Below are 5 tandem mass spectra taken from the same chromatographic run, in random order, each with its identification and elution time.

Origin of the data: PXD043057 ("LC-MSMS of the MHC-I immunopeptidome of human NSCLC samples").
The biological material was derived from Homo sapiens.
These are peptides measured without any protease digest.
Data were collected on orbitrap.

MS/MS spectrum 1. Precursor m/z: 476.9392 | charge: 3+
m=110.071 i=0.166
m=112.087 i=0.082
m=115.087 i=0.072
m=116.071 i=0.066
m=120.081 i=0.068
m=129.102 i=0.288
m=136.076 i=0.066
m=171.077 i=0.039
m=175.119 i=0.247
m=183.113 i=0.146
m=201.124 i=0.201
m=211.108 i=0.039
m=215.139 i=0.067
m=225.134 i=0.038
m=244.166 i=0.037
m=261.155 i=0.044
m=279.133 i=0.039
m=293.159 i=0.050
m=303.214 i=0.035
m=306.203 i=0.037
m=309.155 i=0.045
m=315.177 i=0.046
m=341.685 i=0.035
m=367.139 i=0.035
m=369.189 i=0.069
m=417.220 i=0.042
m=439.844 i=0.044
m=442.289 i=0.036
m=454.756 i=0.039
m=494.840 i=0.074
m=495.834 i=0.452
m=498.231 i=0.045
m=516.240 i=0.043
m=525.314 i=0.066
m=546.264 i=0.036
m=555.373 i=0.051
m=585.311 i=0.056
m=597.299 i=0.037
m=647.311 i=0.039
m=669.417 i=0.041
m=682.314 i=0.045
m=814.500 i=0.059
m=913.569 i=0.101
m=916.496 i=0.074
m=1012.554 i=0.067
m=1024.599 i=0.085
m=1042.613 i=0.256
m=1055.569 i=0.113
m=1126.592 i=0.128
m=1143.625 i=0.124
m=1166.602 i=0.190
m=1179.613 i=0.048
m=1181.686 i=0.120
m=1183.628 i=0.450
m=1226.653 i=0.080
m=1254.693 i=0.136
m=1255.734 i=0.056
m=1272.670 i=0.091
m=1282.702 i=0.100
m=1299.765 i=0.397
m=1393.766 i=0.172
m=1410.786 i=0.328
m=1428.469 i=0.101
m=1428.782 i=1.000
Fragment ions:
175.119 y_1
303.214 y_2
814.500 y_6
913.569 y_7
1042.613 y_8
1299.765 y_10
516.240 b_4
1126.592 b_9
1254.693 b_10
442.289 y_3-NH3
555.373 y_4-NH3
669.417 y_5-NH3
1024.599 y_8-H2O
1181.686 y_9-NH3
369.189 b_3-H2O
498.231 b_4-H2O
597.299 b_5-H2O
112.087 R-NH3 immonium
Candidate peptides: {"ETREVQNLRKR": "99%"}
Recorded at 14.1 min

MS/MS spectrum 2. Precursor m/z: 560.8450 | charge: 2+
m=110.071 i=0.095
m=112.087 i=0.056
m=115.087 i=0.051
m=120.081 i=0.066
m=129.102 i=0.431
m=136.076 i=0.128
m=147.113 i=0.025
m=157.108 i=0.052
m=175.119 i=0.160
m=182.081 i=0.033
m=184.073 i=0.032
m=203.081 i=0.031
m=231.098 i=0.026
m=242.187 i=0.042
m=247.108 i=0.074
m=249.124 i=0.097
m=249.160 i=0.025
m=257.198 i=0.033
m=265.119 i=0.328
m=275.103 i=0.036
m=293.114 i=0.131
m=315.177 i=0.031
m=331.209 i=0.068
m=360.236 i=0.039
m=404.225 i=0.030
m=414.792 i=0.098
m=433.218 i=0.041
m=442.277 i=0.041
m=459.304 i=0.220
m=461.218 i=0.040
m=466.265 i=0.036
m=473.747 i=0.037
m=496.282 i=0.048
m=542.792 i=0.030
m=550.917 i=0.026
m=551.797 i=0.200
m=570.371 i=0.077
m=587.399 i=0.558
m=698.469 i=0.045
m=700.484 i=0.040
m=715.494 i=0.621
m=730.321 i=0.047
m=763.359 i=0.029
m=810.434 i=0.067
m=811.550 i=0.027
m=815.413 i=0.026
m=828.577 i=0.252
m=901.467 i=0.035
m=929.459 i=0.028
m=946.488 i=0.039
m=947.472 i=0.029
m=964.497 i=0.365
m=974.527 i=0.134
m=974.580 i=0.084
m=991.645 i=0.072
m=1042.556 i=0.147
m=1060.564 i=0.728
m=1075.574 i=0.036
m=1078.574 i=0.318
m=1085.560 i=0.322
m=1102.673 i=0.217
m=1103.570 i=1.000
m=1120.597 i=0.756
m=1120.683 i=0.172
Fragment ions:
147.113 y_1
360.236 y_3
459.304 y_4
587.399 y_5
715.494 y_6
828.577 y_7
414.792 y_7^2
991.645 y_8
293.114 b_2
974.580 b_8
129.102 y_1-H2O
442.277 y_4-NH3
570.371 y_5-NH3
698.469 y_6-NH3
811.550 y_7-NH3
275.103 b_2-H2O
265.119 a_2
1120.683 p
112.087 R-NH3 immonium
136.076 Y immonium
Candidate peptides: {"EYLKKVRGK": "99%"}
Recorded at 14.4 min

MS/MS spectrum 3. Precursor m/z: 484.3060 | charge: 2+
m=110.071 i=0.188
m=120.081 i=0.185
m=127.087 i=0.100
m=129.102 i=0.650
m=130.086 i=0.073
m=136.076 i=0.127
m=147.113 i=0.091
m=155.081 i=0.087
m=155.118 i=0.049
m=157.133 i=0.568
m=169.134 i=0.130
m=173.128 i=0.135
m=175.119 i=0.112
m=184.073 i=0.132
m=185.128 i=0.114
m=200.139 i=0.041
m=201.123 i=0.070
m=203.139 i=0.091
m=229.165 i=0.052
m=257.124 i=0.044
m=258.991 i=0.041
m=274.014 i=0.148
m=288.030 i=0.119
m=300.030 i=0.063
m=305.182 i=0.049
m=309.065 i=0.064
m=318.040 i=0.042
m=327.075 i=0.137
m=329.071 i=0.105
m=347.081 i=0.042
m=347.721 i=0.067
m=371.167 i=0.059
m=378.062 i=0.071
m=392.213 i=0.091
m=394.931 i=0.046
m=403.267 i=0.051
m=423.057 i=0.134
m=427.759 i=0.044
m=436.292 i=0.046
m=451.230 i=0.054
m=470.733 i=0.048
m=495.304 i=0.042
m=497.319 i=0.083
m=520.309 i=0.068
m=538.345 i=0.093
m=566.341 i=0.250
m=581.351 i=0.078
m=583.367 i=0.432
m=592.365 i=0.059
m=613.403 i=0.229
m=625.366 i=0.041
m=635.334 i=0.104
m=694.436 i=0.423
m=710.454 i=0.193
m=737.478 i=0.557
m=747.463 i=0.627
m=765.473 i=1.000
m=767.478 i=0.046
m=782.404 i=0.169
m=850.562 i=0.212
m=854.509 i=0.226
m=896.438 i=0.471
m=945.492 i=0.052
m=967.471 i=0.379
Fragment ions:
203.139 y_2
427.759 y_9^2
495.304 b_5
566.341 b_6
694.436 b_7
347.721 b_7^2
765.473 b_8
185.128 y_2-H2O
747.463 b_8-H2O
538.345 a_6
737.478 a_8
581.351 internal PRGAAK
Candidate peptides: {"LPRGAAKAIA": "99%"}
Recorded at 23.7 min

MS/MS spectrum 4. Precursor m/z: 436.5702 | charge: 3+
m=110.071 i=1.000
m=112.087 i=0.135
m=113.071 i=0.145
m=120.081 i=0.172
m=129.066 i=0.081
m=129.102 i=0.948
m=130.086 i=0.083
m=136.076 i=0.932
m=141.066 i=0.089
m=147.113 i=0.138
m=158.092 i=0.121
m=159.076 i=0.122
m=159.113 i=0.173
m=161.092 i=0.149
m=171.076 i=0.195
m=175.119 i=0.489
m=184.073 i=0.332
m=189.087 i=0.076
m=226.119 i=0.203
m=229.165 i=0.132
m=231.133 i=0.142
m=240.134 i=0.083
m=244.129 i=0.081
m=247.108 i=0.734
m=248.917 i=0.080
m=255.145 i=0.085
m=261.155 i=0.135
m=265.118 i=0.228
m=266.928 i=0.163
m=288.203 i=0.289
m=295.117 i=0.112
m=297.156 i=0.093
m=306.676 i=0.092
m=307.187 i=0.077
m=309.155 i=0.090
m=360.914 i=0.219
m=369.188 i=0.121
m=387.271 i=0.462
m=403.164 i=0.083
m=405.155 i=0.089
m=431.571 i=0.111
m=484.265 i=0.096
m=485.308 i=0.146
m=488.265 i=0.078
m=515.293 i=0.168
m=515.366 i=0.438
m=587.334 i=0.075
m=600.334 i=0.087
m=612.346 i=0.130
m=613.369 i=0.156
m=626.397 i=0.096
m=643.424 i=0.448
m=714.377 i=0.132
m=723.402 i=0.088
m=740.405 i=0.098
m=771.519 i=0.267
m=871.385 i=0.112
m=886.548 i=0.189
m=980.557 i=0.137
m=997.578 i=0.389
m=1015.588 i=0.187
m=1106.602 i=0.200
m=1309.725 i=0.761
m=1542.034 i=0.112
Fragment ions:
175.119 y_1
288.203 y_2
387.271 y_3
515.366 y_4
643.424 y_5
771.519 y_6
886.548 y_7
1015.588 y_8
158.092 y_1-NH3
626.397 y_5-NH3
997.578 y_8-H2O
265.118 a_2
112.087 R-NH3 immonium
136.076 Y immonium
Candidate peptides: {"EYEDKQKVLR": "99%"}
Recorded at 18.3 min

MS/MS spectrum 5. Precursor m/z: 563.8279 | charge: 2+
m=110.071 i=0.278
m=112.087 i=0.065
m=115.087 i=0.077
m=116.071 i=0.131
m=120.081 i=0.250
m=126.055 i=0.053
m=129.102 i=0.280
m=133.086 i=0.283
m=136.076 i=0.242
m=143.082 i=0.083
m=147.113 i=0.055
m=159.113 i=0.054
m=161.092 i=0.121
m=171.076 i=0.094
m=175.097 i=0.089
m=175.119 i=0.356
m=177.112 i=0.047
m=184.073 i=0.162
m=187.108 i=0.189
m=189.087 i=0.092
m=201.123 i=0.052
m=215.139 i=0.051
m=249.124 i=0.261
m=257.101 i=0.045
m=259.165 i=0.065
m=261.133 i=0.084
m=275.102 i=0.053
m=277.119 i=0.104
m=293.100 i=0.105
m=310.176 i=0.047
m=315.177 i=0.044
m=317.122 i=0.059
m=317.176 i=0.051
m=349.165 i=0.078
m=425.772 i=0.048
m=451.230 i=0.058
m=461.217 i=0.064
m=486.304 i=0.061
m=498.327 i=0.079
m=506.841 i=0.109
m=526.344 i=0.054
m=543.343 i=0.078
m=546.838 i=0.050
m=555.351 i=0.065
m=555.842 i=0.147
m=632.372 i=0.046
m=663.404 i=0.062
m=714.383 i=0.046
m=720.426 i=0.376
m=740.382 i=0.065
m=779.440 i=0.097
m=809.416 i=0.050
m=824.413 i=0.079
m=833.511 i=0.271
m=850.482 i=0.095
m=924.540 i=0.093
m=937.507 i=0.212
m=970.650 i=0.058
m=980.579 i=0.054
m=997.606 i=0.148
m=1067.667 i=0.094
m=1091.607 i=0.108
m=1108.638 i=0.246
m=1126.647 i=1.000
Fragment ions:
175.119 y_1
425.772 y_7^2
997.606 y_8
277.119 b_2
740.382 b_6
526.344 y_4-NH3
663.404 y_5-NH3
720.426 y_6-NH3
833.511 y_7-NH3
980.579 y_8-NH3
249.124 a_2
1126.647 p
110.071 H immonium
112.087 R-NH3 immonium
120.081 F immonium
Candidate peptides: {"EFLGHRIVR": "99%"}
Recorded at 33.7 min